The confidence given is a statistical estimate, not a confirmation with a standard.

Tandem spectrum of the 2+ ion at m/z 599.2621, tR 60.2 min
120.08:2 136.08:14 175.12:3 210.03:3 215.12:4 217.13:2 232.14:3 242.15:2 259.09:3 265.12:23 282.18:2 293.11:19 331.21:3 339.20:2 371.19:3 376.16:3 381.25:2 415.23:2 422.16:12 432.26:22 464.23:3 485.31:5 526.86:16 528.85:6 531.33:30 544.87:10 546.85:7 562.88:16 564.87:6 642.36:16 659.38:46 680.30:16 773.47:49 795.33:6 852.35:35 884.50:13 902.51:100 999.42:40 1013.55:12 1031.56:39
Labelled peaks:
- y_1, 175.12
- y_3, 464.23
- y_5, 680.30
- y_6, 795.33
- y_7, 852.35
- y_8, 999.42
- y_2-NH3, 376.16
- Imm-F, 120.08
ID: TPFGDSEAW(diox)R, 90%
Bonds covered: 6 of 9
Protein: Phospholipid/glycerol acyltransferase domain-containing protein (CHLRE_05g248150v5, A0A2K3DS05)
Location: 30-39
Protein's organism: Chlamydomonas reinhardtii
Precursor neutral mass: 1196.510 Da
Residues whose order the peaks leave open: T1-P2, S6-E7, A8-W9

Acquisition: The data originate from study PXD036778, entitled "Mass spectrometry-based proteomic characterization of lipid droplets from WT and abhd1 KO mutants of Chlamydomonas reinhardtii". The sample comes from Chlamydomonas reinhardtii. Sample details: material: isolated lipid droplets; treatment: nitrogen starvation; genotype: abhd1-2 knockout. Cleaved with trypsin. Data acquired on Q Exactive HF.